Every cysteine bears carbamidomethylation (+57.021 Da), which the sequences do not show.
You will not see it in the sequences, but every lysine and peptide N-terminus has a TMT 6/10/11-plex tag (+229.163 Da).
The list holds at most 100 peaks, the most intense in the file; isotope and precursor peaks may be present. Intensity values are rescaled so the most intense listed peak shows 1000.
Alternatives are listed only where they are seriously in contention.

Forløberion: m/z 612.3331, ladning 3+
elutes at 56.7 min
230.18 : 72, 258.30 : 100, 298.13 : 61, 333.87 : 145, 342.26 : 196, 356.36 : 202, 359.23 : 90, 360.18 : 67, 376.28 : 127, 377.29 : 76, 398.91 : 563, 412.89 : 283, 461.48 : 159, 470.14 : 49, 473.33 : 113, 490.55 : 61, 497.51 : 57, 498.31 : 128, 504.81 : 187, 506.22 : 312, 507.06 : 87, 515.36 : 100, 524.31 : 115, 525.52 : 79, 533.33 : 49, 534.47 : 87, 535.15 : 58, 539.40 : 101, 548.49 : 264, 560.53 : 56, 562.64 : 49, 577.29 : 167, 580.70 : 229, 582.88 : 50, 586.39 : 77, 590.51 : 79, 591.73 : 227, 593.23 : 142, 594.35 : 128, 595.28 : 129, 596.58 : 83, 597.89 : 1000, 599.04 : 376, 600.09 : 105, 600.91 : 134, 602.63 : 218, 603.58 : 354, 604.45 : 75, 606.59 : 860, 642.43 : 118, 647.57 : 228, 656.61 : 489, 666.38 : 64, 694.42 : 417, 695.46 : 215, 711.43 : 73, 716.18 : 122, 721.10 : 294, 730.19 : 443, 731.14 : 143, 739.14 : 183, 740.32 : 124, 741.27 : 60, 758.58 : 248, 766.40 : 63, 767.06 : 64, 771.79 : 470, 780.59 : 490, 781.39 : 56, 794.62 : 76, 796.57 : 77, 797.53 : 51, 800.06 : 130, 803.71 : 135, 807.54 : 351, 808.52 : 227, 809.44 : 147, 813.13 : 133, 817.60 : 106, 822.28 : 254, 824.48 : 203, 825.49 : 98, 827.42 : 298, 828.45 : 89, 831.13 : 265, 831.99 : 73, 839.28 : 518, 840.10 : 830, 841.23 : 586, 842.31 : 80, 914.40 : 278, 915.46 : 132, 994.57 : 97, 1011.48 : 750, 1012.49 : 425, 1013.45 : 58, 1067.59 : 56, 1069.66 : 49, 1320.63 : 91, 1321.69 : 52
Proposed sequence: ERPVLPSSESFTTR
Confidence: confident
Close rivals: -
Molecular formula: C77[13C]4H132N21[15N]O26
Monoisotopic mass: 1833.9788 Da
Matched intensity: 48%
Cleavages seen: 11 of 13
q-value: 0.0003
From protein: Nuclear receptor coactivator 2 (NCOA2, Q15596)
Precursor neutral mass: 1833.977 Da
Stretches of unproven order: P3-V4, E9-S10
Fragment matches: 524.31 y4; 827.42 y7 +SES; 914.40 y8 +S; 1011.48 y9 +P; 506.22 y9++; 562.64 y10++ +L; 1320.63 y12 +PV; 739.14 y13++ +R; 359.23 b1 +E; 515.36 b2 +R; 711.43 b4 +PV; 356.36 b4++; 824.48 b5 +L; 412.89 b5++; 461.48 b6++ +P; 504.81 b7++ +S; 548.49 b8++ +S; 656.61 b10++ +ES; 730.19 b11++ +F; 780.59 b12++ +T; 831.13 b13++ +T; 593.23 y5-H2O; 498.31 b2-NH3; 595.28 b3-NH3; 694.42 b4-NH3; 807.54 b5-NH3; 539.40 b8-H2O++; 647.57 b10-H2O++; 721.10 b11-H2O++; 796.57 a5; 258.30 b2++ or y2-H2O; 606.59 parent-H2O+++; 695.46 b4-NH3 13C; 808.52 b5-NH3 13C; 825.49 b5 13C; 828.45 y7 13C; 915.46 y8 13C; 1012.49 y9 13C; 1321.69 y12 13C

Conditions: The biological material was derived from Homo sapiens. Experimental condition: fraction: 18. The enzyme used for digestion was trypsin. MS instrument: Orbitrap Fusion Lumos | fragmentation: CID. Low-resolution MS/MS; allow 0.5 m/z on fragment masses.